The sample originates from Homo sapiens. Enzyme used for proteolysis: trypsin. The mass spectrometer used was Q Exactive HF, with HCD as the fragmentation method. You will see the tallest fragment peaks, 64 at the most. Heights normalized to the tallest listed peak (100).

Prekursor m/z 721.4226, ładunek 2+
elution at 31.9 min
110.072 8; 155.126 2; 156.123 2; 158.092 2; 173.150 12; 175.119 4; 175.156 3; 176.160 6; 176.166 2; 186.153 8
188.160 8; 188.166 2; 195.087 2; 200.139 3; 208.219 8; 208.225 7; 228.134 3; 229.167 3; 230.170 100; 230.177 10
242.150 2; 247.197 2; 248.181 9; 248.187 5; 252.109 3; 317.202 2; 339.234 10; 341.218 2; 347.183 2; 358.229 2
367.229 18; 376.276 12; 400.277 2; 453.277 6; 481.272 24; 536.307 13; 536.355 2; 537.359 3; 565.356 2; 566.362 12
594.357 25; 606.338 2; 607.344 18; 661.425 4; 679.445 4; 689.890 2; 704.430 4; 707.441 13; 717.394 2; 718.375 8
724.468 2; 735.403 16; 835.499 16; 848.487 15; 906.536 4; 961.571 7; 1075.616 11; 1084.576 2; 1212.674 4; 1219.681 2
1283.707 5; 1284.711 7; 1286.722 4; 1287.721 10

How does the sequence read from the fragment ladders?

The precursor ion at m/z 721.4226 carries charge 2+, so its neutral mass is 1440.831 Da.

y ladder (C-terminus first), start = water + proton (19.018):
y1 376.276: +357.258 = K(+229.16)
y2 536.307: +160.031 = C(+57.02)
y3 607.344: +71.037 = A
y4 735.403: +128.059 = Q
y5 848.487: +113.084 = L/I
y6 961.571: +113.084 = L/I
y7 1075.616: +114.045 = N
The whole peptide (MH+) lies 366.22 above the last y ion, matching H with the terminal +229.16

Beginning at a proton (1.007), read the b ions from the N-terminus:
b1 367.229: +366.222 = H with the terminal +229.16
b2 481.272: +114.043 = N
b3 594.357: +113.085 = L/I
b4 707.441: +113.084 = L/I
b5 835.499: +128.058 = Q
b6 906.536: +71.037 = A
End of the b ladder to MH+ - H2O: 517.29 = a gap, perhaps C(+57.02) + K(+229.16)

The spectrum is assigned to [TMT6plex]-HNLLQAC[Carbamidomethyl]K[TMT6plex], calculated mass 1440.828 Da. The steps do not tell L from I, so the letters chosen there are not shown by the ladders.

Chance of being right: 0.99
Peak annotations: immonium H at 110.072 | int. NL-CO at 200.139 | int. NL at 228.134 | whole tag at 230.170 | int. LQ at 242.150 | a1+ at 339.234 | int. NLL at 341.218 | b1+ at 367.229 | y1+ at 376.276 | a2+ at 453.277 | b2+ at 481.272 | y2+ at 536.307 | a3+ at 566.362 | b3+ at 594.357 | y3+ at 607.344 | a4+ at 679.445 | b4+ at 707.441 | y4-H2O+ at 717.394 | y4-NH3+ at 718.375 | y4+ at 735.403 | b5+ at 835.499 | y5+ at 848.487 | b6+ at 906.536 | y6+ at 961.571 | y7+ at 1075.616